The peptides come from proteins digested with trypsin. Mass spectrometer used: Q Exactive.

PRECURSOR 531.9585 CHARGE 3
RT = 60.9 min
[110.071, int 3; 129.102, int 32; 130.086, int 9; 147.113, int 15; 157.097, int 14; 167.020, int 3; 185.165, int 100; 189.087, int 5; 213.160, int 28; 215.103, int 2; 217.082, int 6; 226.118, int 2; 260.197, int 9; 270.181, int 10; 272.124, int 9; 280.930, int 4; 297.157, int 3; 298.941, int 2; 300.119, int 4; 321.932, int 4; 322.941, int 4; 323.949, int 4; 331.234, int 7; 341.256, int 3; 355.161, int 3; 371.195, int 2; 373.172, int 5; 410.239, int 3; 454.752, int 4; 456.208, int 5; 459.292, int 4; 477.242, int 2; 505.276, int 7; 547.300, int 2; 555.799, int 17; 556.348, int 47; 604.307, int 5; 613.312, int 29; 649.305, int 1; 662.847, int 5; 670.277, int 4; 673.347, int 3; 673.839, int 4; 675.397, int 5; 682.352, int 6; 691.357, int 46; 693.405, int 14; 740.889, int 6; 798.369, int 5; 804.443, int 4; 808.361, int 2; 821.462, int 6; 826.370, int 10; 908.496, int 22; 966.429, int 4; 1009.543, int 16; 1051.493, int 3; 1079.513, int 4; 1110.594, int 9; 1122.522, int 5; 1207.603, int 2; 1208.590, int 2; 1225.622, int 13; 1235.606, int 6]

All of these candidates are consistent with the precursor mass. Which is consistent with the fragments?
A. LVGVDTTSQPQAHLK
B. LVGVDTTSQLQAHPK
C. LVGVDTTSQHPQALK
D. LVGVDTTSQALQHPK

Answer C: LVGVDTTSQHPQALK.

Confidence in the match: 0.99
Peak identities: 147.113 (y1), 260.197 (y2), 331.234 (y3), 459.292 (y4), 556.348 (y5), 693.405 (y6), 821.462 (y7), 908.496 (y8), 454.752 (y8^2+), 1009.543 (y9), 505.276 (y9^2+), 1110.594 (y10), 555.799 (y10^2+), 1225.622 (y11), 613.312 (y11^2+), 662.847 (y12^2+), 691.357 (y13^2+), 740.889 (y14^2+), 213.160 (b2), 270.181 (b3), 129.102 (y1-18), 130.086 (y1-17), 804.443 (y7-17), 1207.603 (y11-18), 1208.590 (y11-17), 604.307 (y11-18^2+), 682.352 (y13-18^2+), 185.165 (a2), 157.097 (int VG), 189.087 (int TS), 215.103 (int VD), 217.082 (int DT), 226.118 (int PQ), 272.124 (int GVD), 297.157 (int PQA), 371.195 (int VGVD), 373.172 (int GVDT), 410.239 (int PQAL), 110.071 (H immonium)